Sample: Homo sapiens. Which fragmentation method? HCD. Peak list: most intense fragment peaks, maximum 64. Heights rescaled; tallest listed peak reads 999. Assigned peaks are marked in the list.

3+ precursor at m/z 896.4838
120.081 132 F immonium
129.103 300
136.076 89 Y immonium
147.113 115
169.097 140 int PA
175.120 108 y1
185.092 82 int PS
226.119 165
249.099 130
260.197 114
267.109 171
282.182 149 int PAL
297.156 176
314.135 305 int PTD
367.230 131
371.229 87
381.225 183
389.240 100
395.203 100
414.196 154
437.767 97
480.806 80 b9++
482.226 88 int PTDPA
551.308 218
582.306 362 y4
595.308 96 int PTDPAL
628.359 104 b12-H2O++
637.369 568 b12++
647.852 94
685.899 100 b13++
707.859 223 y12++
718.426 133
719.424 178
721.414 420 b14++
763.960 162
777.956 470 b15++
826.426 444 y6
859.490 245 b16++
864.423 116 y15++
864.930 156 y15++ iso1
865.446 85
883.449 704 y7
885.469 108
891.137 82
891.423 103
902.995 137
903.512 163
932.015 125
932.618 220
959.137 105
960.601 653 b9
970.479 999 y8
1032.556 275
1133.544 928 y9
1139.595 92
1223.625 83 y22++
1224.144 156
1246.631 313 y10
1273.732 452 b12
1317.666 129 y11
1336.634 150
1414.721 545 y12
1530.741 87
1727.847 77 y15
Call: KLPRPAPSLPTDPALYSGPFPFYR
Reliability: 0.90
Other candidates: none
Modifications: none
Calculated monoisotopic mass: 2686.4271 Da
Precursor mass error: +0.9 ppm
Intensity explained: 67%
Bond coverage: 11 of 23
From protein: Decapping and exoribonuclease protein (DXO, O77932)
Stretches of unproven order: K1-L2, P3-L9, P10-D12, P19-F20, P21-Y23